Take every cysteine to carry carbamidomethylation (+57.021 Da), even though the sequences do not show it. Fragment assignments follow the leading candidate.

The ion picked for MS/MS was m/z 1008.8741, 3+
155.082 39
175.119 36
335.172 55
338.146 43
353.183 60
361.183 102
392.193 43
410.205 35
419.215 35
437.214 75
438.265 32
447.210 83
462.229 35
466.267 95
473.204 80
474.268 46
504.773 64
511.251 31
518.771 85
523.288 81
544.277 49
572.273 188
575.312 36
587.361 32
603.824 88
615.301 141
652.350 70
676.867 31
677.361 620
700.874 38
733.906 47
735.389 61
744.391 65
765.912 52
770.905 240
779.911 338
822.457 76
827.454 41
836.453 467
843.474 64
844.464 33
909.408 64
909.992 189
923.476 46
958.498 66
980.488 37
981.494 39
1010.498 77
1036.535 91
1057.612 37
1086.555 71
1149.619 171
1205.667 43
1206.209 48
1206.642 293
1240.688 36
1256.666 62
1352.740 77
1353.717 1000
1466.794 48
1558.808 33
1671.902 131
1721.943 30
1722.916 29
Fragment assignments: y1+ +R 175.119, y3+ +GE 361.183, y4+ +L 474.268, y7+ +QQL 843.474, y8+ +N[Deamidated] 958.498, y9+ +Q 1086.555, y11+ +GL 1256.666, y12+ +P 1353.717, y12++ 677.361, y13+ +I 1466.794, y13++ 733.906, y17++ 909.992, y24++ 1205.667, b4+ 447.210, b6+ +PA 615.301, b10++ 462.229, b11+ +L 1036.535, b11++ 518.771, b12+ +L 1149.619, b12++ 575.312, b13+ +G 1206.642, b13++ 603.824, b14++ +P 652.350, b15++ +P 700.874, b16++ +S 744.391, b17+ +A 1558.808, b17++ 779.911, b18+ +I 1671.902, b18++ 836.453, b2-H2O+ 155.082, b16-H2O++ 735.389, b17-H2O++ 770.905, b18-H2O++ 827.454, a4+ 419.215, internal PPSA 353.183, internal PPSAI 466.267, internal PGLQN[Deamidated] 511.251, internal PSAIPG 523.288
What it could be:
* ATHHPAPGPGLLGPPSAIPGLQN[Deamidated]QQLLGER, probability 75%
* ATHHPAPGPGLLGPPSAIPGLQNQQ[Deamidated]LLGER, probability 10%
* ATHHPAPGPGLLGPPSAIPGLQNQ[Deamidated]QLLGER, probability 10%
Too few site-determining ions to place the modification firmly.
Species: Homo sapiens; Observed mass: 3023.600 Da

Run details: The sample analysed here came from Homo sapiens. Enzyme used for proteolysis: trypsin. Spectra were acquired by HCD fragmentation.